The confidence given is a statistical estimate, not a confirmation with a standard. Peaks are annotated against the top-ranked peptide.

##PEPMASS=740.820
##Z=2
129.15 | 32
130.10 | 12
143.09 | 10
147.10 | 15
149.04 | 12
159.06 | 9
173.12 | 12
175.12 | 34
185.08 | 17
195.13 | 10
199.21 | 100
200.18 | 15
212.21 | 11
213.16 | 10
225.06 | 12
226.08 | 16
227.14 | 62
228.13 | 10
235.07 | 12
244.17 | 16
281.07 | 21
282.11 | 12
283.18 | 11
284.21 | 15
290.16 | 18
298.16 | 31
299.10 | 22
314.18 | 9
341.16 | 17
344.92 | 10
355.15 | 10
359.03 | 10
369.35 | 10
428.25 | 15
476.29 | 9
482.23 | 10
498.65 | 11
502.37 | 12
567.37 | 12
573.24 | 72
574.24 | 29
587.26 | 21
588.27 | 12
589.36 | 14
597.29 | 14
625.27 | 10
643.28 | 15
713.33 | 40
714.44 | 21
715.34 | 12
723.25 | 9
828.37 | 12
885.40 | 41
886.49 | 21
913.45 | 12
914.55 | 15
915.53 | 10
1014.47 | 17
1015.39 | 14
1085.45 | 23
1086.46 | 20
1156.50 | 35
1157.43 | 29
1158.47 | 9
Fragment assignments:
ion	m/z
y1 +R	175.12
y2 +D	290.16
y4 +GE	476.29
y5 +P	573.24
b2 +LI	227.14
b3 +A	298.16
b4 +A	369.35
y7-H3PO4	713.33
y8-H3PO4	828.37
y9-H3PO4	885.40
y10-H3PO4	1014.47
y11-H3PO4	1085.45
y12-H3PO4	1156.50
a2	199.21
a4	341.16
y6-NH3 or b8-H2O	723.25
y5 13C	574.24
y7-H3PO4 13C	714.44
y9-H3PO4 13C	886.49
y10-H3PO4 13C	1015.39
y12-H3PO4 13C	1157.43
Assignment: LIAAEGDAS[Phospho]PGEDR
Probability: 99%
Alternative assignments: none
PTMs: phosphorylation on S9 | Elemental formula: C57H94N17O27P | Matched intensity: 53% | Source protein: Potassium/sodium hyperpolarization-activated cyclic nucleotide-gated channel 4 (Hcn4, O70507) | Taxon: Mus musculus | Neutral mass: 1479.625 Da | Residues the ladder does not order: E5-S9, G11-E12

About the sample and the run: Organism(s): Mus musculus. The mass spectrometer was Orbitrap Fusion Lumos. MS2 resolution: low (0.5 m/z tolerance).